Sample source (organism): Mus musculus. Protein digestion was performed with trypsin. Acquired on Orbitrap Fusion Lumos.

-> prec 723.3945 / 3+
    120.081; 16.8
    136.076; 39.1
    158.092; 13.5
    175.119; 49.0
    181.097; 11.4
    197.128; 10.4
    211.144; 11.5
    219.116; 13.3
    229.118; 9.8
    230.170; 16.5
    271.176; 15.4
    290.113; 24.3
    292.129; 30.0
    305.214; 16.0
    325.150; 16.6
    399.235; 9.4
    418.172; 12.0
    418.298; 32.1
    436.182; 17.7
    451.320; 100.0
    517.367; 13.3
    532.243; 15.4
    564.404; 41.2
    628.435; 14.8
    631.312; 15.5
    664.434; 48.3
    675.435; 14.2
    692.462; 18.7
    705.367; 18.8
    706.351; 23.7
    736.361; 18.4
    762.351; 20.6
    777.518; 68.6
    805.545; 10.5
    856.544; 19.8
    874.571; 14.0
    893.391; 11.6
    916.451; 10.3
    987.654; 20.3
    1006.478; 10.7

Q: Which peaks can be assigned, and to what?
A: y1 451.32, y2 564.40, y3 692.46, y4 805.55, b5 532.24, b6 631.31, b7 762.35, b8 893.39, b9 1006.48, y3-NH3 675.44, a2 219.12, cleaved tag 305.21

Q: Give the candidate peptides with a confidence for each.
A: M(ox)VVDAVMMLDELLQLK(tmtpro) [firm, 99%]

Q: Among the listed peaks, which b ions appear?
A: b5, b6, b7, b8 and b9.

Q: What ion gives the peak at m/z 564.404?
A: m/z: 564.404 | Ion: y2 | Description: the last 2 residues (LK), charge 1+

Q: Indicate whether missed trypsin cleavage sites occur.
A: None were missed.

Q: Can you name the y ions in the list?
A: y1, y2, y3 and y4.